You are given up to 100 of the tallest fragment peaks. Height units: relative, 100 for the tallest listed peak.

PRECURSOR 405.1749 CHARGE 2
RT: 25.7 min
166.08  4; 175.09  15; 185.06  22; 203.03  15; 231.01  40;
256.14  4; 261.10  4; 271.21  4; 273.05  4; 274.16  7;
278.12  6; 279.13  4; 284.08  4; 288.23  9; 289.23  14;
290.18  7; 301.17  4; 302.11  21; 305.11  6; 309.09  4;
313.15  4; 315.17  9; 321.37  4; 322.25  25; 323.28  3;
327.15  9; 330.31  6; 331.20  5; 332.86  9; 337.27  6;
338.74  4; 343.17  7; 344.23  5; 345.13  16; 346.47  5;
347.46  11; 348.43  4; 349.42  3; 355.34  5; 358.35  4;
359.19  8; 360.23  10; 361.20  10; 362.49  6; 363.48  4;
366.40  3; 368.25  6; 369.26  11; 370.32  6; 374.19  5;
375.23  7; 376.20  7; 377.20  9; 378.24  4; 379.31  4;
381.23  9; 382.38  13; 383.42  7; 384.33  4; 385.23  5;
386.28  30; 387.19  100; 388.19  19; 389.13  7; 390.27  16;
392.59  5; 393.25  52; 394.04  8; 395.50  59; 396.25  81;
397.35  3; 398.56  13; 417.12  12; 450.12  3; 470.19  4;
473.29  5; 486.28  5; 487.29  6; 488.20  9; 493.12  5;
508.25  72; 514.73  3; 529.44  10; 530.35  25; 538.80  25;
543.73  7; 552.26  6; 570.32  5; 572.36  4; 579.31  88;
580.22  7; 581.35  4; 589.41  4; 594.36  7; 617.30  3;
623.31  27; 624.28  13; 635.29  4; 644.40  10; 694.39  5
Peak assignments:
175.09: y1 +R
322.25: y2 +F
393.25: y3 +A
508.25: y4 +D
579.31: y5 +A
694.39: y6 +D
231.01: b2 +DD
302.11: b3 +A
417.12: b4 +D
488.20: b5 +A
635.29: b6 +F
375.23: y3-H2O
284.08: b3-H2O
470.19: b5-H2O
203.03: a2
274.16: a3
396.25: p-H2O²⁺
580.22: y5 M+1
First choice: DDADAFR
Probability correct: 99%
Molecular formula: C33H48N10O14
Share of listed intensity explained: 37%

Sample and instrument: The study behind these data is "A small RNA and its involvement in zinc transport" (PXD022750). The origin of the sample is Haloferax volcanii. Experimental condition: strain: H66; genotype: wild type; material: cells; extract: cytosolic fraction; medium: Hv-Ca medium with uracil; time: exponential phase (OD650 0.6-0.74). The digest was prepared with trypsin. Instrument: LTQ Orbitrap Velos; fragmentation: CID. Fragments were measured at unit resolution, so match them within 0.5 m/z.